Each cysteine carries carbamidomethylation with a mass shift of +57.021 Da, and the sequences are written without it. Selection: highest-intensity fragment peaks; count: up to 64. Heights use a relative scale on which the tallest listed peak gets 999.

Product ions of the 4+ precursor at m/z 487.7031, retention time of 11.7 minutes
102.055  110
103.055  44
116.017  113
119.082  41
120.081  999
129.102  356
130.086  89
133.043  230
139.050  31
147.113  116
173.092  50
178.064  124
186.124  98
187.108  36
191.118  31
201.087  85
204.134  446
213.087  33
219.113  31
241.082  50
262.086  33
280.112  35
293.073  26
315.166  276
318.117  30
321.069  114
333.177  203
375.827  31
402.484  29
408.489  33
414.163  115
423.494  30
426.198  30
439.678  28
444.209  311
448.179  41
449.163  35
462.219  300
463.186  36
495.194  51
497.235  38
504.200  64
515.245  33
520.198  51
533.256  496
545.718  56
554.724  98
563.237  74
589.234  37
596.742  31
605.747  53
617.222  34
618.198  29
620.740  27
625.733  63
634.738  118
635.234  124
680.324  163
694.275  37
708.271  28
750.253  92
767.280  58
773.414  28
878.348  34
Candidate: CCKADDKETCFAEEGK
Posterior probability: 99%
PTMs: only the fixed ones
Chemical formula: C77H122N22O31S3
Calculated mass: 1946.7808 Da
Explained intensity: 83%
Protein: Albumin (ALB, P02768)
Protein positions: 582-597
Protein's organism: Homo sapiens
Measured neutral mass: 1946.783 Da
Order not fixed by the main ion series: none
Annotation: 147.113 -> y1; 204.134 -> y2; 333.177 -> y3; 462.219 -> y4; 533.256 -> y5; 680.324 -> y6; 321.069 -> b2; 449.163 -> b3; 520.198 -> b4; 635.234 -> b5; 318.117 -> b5++; 750.253 -> b6; 878.348 -> b7; 439.678 -> b7++; 504.200 -> b8++; 554.724 -> b9++; 634.738 -> b10++; 423.494 -> b10+++; 708.271 -> b11++; 129.102 -> y1-H2O; 130.086 -> y1-NH3; 186.124 -> y2-H2O; 187.108 -> y2-NH3; 315.166 -> y3-H2O; 444.209 -> y4-H2O; 515.245 -> y5-H2O; 617.222 -> b5-H2O; 618.198 -> b5-NH3; 495.194 -> b8-H2O++; 545.718 -> b9-H2O++; 625.733 -> b10-H2O++; 133.043 -> a1; 293.073 -> a2; 173.092 -> int(AE-CO); 191.118 -> int(FA-CO); 201.087 -> int(AE); 219.113 -> int(FA); 262.086 -> int(TC); 102.055 -> immonium E; 120.081 -> immonium F

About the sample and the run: Species sampled: Homo sapiens. Sample conditions: material: right atrium biopsy; clinical group: mitral valve regurgitation; fraction: 5. The sample was digested using trypsin. Acquired on Q Exactive with HCD.